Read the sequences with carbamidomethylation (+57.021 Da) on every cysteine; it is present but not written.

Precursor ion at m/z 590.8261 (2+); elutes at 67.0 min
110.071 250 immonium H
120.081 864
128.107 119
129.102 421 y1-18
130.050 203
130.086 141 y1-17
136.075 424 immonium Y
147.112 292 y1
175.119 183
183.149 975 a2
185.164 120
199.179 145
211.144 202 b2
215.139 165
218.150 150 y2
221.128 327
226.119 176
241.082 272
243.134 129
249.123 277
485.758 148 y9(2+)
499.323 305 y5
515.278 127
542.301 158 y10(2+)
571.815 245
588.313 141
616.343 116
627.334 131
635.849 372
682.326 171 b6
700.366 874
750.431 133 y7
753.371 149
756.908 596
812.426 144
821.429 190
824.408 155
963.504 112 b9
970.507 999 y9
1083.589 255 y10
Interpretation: PIGYNHPALAK
Reliability: 0.99
Calculated monoisotopic mass: 1179.6400 Da
Share of listed intensity explained: 45%
Backbone bonds with an ion: 6 of 10
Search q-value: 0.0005
Organism: Mus musculus
Observed mass: 1179.638 Da
Cleavage: one end was not made by the enzyme

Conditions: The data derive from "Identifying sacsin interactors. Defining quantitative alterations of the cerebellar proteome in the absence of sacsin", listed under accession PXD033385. Species in the dataset: Homo sapiens and Mus musculus. Recorded for this sample: strain: C57BL/6; material: cerebellum; genotype: wild type; extract: whole tissue lysate (8 M urea); method: Orbitrap Exploris 480. Digestion enzyme: trypsin. How were the ions fragmented? By HCD.